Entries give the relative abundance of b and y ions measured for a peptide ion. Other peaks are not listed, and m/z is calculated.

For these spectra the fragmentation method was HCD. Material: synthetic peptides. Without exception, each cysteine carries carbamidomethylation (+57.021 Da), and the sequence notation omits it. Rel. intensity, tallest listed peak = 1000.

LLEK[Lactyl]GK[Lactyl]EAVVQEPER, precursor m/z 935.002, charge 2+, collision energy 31
[
175.119|965 <y1>
227.175|625 <b2>
356.218|343 <b3>
401.214|1000 <y3>
464.248|26 <y8^2>
507.279|54 <b8^2>
530.257|698 <y4>
556.334|248 <b4>
613.356|90 <b5>
628.828|163 <y10^2>
658.315|850 <y5>
670.377|19 <b11^2>
813.472|43 <b6>
856.452|787 <y7>
927.489|469 <y8>
1056.532|290 <y9>
1256.648|62 <y10>
]

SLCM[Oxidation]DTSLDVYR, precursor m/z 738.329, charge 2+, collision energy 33
[
175.119|352 <y1>
201.123|208 <b2>
338.182|264 <y2>
427.224|27 <y7^2>
437.251|463 <y3>
552.278|284 <y4>
558.255|21 <y9^2>
665.362|223 <y5>
752.394|579 <y6>
853.441|628 <y7>
968.468|1000 <y8>
1115.504|368 <y9>
]

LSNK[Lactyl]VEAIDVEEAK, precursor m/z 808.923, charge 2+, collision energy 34
[
147.113|157 <y1>
201.123|121 <b2>
218.150|224 <y2>
315.166|474 <b3>
347.193|159 <y3>
476.235|267 <y4>
515.282|407 <b4>
575.304|300 <y5>
614.351|65 <b5>
690.330|363 <y6>
743.393|16 <b6>
803.415|227 <y7>
874.452|416 <y8>
1003.494|1000 <y9>
1102.563|748 <y10>
1302.679|139 <y11>
1416.722|43 <y12>
1503.754|38 <y13>
]

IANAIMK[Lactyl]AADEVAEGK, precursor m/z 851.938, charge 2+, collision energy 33
[
147.113|58 <y1>
185.128|254 <b2>
204.134|281 <y2>
299.171|889 <b3>
333.177|185 <y3>
370.208|862 <b4>
404.214|384 <y4>
483.293|109 <b5>
503.282|167 <y5>
610.795|29 <y11^2>
614.333|29 <b6>
632.325|216 <y6>
747.352|205 <y7>
818.389|438 <y8>
889.426|773 <y9>
1071.550|31 <b10>
1089.542|625 <y10>
1220.583|1000 <y11>
1333.667|315 <y12>
1404.704|71 <y13>
1518.747|59 <y14>
]

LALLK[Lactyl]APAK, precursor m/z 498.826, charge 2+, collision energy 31
[
147.113|157 <y1>
185.128|1000 <b2>
218.150|39 <y2>
293.682|2 <y5^2>
298.213|328 <b3>
315.203|804 <y3>
350.224|89 <y6^2>
386.240|438 <y4>
390.255|4 <b7^2>
406.766|108 <y7^2>
411.297|22 <b4>
586.356|893 <y5>
611.413|3 <b5>
682.450|7 <b6>
699.440|808 <y6>
812.524|674 <y7>
883.561|384 <y8>
]

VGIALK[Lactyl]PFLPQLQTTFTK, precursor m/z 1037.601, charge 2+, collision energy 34
[
147.113|534 <y1>
157.097|483 <b2>
270.181|716 <b3>
341.218|1000 <b4>
454.302|144 <b5>
597.324|157 <y5>
838.467|208 <y7>
1063.578|712 <y9>
1420.783|576 <y12>
]

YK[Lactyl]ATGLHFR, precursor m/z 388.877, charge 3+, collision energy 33
[
175.119|1000 <y1>
230.127|369 <y3^2>
286.669|45 <y4^2>
315.180|126 <y5^2>
322.187|475 <y2>
364.187|66 <b2>
365.703|202 <y6^2>
401.222|29 <y7^2>
459.246|575 <y3>
501.280|44 <y8^2>
572.330|143 <y4>
629.352|480 <y5>
730.399|479 <y6>
801.437|268 <y7>
]

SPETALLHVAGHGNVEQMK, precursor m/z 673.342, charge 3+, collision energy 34
[
147.113|1000 <y1>
185.092|406 <b2>
278.153|175 <y2>
314.135|234 <b3>
653.820|274 <y12^2>
710.362|261 <y13^2>
766.904|156 <y14^2>
805.387|184 <y7>
852.946|185 <y16^2>
917.467|191 <y17^2>
999.468|287 <y9>
1070.505|564 <y10>
1169.573|244 <y11>
]

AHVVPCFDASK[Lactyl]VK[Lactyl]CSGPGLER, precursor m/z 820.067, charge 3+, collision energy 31
[
175.119|682 <y1>
209.103|311 <b2>
286.164|163 <y5^2>
304.162|405 <y2>
308.172|704 <b3>
407.240|1000 <b4>
417.246|69 <y3>
474.267|67 <y4>
542.748|16 <b10^2>
571.320|612 <y5>
628.341|577 <y6>
692.340|37 <b12^2>
715.373|707 <y7>
872.413|68 <b14^2>
875.404|23 <y8>
997.456|24 <b9>
1026.480|28 <y17^2>
1075.520|58 <y9>
1084.488|8 <b10>
1142.541|152 <b20^2>
1174.589|6 <y10>
1194.078|12 <y20^2>
]

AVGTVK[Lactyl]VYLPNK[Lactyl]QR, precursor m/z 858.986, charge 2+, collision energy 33
[
171.113|150 <b2>
175.119|171 <y1>
228.134|90 <b3>
303.178|46 <y2>
329.182|151 <b4>
428.250|58 <b5>
503.294|40 <y3>
628.366|28 <b6>
714.389|840 <y5>
827.473|356 <y6>
990.537|1000 <y7>
1089.605|802 <y8>
1289.721|656 <y9>
1388.790|174 <y10>
1489.837|19 <y11>
1546.859|42 <y12>
]

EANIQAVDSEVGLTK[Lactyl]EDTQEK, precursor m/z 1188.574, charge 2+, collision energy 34
[
201.087|328 <b2>
315.130|1000 <b3>
428.214|192 <b4>
505.262|361 <y4>
620.289|443 <y5>
749.331|353 <y6>
949.447|129 <y7>
1050.495|224 <y8>
1220.600|378 <y10>
1319.669|152 <y11>
]

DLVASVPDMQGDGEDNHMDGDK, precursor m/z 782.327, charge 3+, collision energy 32
[
147.113|189 <y1>
229.118|1000 <b2>
262.140|64 <y2>
319.161|231 <y3>
328.187|359 <b3>
399.224|162 <b4>
434.188|199 <y4>
486.256|42 <b5>
559.214|18 <y10^2>
565.229|184 <y5>
645.239|23 <y12^2>
702.288|34 <y6>
774.788|74 <y14^2>
797.404|28 <b8>
816.331|41 <y7>
880.828|516 <y16^2>
928.444|53 <b9>
930.362|123 <y17^2>
931.357|108 <y8>
973.878|24 <y18^2>
1009.397|31 <y19^2>
1060.400|6 <y9>
1117.422|78 <y10>
1228.551|6 <b12>
1232.448|31 <y11>
1289.470|195 <y12>
1417.528|5 <y13>
1548.569|22 <y14>
1760.649|33 <y16>
]

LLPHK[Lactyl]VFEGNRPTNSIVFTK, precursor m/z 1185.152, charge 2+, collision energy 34
[
147.113|202 <y1>
227.175|172 <b2>
248.160|322 <y2>
395.229|593 <y3>
461.287|197 <b4>
494.297|320 <y4>
661.403|416 <b5>
760.472|134 <b6>
881.965|133 <b15^2>
955.013|123 <y16^2>
988.042|96 <b17^2>
1006.557|96 <y9>
1023.542|146 <y17^2>
1072.068|1000 <y18^2>
1333.722|476 <y12>
1462.765|241 <y13>
1609.833|511 <y14>
1708.902|396 <y15>
1909.018|253 <y16>
]